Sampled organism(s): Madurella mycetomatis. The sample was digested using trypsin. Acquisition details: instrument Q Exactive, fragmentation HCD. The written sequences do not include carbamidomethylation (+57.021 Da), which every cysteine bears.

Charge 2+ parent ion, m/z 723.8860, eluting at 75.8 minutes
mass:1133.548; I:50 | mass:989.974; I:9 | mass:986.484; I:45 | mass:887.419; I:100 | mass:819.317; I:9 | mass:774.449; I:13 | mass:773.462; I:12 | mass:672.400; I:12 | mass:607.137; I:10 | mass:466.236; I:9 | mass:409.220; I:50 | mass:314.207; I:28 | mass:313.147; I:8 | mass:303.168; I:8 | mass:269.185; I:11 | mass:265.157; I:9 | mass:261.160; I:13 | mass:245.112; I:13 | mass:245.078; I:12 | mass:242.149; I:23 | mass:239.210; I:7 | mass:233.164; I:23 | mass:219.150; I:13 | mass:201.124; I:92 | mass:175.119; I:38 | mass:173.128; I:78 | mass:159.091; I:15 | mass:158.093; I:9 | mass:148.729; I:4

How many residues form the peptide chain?
The peptide has 12 residues.

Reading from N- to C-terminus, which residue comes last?
It is arginine (R).

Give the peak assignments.
158.093 [y1-NH3], 173.128 [a2], 175.119 [y1], 201.124 [b2], 233.164 [int. LF-CO], 261.160 [int. LF], 314.207 [b3], 409.220 [y3], 887.419 [y7], 986.484 [y8], 1133.548 [y9]

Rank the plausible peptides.
SLLFVYSLDYAR
Confidence in the match: firm

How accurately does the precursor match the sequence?
Using the theoretical m/z of 723.8850, one obtains an error of +1.4 ppm.

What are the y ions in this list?
y1, y3, y7, y8 and y9.

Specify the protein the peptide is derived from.
ADP/ATP translocase (MMYC01_202288, A0A175W8L2), residues 135 to 146.

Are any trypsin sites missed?
No missed sites.